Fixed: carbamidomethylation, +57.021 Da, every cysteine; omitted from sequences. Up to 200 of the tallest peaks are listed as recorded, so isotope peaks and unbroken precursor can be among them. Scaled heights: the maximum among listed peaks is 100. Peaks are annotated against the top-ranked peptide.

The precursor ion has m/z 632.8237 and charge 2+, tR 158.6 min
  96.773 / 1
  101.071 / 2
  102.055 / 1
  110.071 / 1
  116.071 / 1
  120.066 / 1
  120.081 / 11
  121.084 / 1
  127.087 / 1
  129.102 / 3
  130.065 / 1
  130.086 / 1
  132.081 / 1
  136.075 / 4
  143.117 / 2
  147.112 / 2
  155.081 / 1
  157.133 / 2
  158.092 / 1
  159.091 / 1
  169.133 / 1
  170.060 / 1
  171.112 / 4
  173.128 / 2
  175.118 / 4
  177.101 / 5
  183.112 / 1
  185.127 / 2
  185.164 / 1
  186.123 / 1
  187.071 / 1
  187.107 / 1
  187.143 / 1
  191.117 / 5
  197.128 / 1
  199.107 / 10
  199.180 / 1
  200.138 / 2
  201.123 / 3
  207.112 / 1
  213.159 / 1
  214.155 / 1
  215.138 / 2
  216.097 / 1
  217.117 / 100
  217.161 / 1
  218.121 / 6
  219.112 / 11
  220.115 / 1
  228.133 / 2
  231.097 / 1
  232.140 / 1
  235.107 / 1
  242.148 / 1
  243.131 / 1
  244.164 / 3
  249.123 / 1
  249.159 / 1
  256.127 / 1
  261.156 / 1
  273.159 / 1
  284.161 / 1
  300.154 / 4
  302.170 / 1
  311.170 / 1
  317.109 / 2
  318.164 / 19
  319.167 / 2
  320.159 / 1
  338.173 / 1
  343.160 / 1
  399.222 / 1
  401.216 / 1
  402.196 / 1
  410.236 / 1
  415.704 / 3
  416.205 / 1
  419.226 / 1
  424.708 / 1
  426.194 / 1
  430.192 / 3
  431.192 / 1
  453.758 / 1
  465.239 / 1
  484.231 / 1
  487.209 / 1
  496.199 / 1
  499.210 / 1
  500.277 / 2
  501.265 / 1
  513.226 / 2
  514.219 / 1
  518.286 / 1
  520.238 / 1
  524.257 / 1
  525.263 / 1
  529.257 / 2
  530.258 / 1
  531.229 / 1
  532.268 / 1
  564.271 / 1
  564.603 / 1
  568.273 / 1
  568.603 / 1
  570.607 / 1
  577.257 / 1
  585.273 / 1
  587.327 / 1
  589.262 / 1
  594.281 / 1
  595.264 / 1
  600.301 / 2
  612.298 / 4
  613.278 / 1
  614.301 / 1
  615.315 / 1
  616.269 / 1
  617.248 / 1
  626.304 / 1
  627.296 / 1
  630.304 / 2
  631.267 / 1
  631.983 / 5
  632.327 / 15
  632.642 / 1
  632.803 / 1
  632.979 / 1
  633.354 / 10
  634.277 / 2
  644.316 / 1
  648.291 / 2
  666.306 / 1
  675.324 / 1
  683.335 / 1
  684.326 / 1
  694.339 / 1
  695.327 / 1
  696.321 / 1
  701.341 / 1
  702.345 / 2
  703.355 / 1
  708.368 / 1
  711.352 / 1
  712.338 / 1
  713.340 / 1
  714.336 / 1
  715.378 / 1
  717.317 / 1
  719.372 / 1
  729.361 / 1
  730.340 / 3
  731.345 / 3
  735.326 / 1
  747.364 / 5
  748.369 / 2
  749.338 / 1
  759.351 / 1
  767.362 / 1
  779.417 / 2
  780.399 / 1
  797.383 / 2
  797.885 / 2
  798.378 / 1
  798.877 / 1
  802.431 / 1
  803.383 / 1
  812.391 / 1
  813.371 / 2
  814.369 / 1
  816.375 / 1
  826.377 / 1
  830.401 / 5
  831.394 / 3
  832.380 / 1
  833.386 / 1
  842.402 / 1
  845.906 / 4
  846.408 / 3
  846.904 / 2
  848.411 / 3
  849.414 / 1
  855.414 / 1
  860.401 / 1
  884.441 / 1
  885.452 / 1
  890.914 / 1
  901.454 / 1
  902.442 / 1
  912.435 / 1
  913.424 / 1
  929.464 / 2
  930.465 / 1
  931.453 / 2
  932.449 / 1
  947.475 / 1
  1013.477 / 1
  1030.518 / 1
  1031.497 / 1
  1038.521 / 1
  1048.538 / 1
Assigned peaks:
120.07	y1
217.12	y2
318.16	y3
219.11	b2
520.24	b5
747.36	b7
848.41	b8
947.48	b9
102.06	y1-H2O
199.11	y2-H2O
300.15	y3-H2O
399.22	y4-H2O
616.27	b6-H2O
617.25	b6-NH3
729.36	b7-H2O
730.34	b7-NH3
830.40	b8-H2O
929.46	b9-H2O
1030.52	b10-H2O
1031.50	b10-NH3
191.12	a2
719.37	a7
143.12	AV-CO internal
171.11	AV internal
173.13	TV-CO internal
183.11	TV-H2O internal
187.11	VS internal
187.14	IT-CO internal
197.13	IT-H2O internal
200.14	NI-CO internal
201.12	TV internal
215.14	IT internal
228.13	NI internal
284.16	TVT-H2O internal
302.17	TVT internal
317.11	SDN internal
343.16	DNI internal
430.19	SDNI internal
120.08	imm. F
121.08	imm. F M+1
218.12	y2 M+1
220.12	b2 M+1
319.17	y3 M+1
431.19	SDNI internal M+1
748.37	b7 M+1
849.41	b8 M+1
930.47	b9-H2O M+1
Proposed peptides:
1. FAVSDNITVTPT: almost certain, 99%
Error: -1.5 ppm | Cleavages seen: 7 of 11 | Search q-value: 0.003 | Precursor neutral mass: 1263.633 Da | Order not fixed by the main ion series: F1-A2, V3-D5, N6-I7

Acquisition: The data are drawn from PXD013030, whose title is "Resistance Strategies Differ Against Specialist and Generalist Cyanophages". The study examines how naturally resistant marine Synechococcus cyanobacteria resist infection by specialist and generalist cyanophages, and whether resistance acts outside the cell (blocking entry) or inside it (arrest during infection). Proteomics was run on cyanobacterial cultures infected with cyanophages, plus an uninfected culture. Experimental condition: organism: Synechococcus; treatment: cyanophage infection. The protease here was trypsin. Fragmentation by HCD; spectra measured on Q Exactive.